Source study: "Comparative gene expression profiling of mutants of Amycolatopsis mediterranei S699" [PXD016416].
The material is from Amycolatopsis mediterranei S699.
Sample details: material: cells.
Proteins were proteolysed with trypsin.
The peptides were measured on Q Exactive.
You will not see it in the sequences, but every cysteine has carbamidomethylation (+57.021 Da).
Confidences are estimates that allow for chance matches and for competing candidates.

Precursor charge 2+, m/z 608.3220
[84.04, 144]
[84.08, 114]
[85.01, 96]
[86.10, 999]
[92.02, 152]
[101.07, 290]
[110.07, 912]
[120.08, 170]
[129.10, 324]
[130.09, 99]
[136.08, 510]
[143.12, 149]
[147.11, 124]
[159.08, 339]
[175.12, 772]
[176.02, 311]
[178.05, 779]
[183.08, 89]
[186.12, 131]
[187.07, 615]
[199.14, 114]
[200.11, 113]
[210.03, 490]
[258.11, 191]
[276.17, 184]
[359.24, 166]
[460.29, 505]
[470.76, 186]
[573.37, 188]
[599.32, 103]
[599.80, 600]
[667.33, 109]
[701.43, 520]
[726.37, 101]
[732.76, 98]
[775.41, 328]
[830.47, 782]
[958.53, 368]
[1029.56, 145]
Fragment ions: 175.12 (y1) | 359.24 (y3) | 460.29 (y4) | 573.37 (y5) | 701.43 (y6) | 830.47 (y7) | 958.53 (y8) | 1029.56 (y9) | 187.07 (b2) | 258.11 (b3) | 470.76 (y8-H2O^2+) | 159.08 (a2) | 599.32 (p-H2O^2+) | 599.80 (p-NH3^2+) | 84.04 (imm. E-H2O) | 86.10 (imm. L/I) | 101.07 (imm. Q)
Assignment: DAAQEQLTALR
Estimated confidence: 99%
Competing matches: n/a
Mods: none
Elemental formula: C50H86N16O19
Calculated monoisotopic mass: 1214.6255 Da
Protein's organism: Amycolatopsis mediterranei
Observed mass: 1214.629 Da
Stretches of unproven order: D1-A2, A9-L10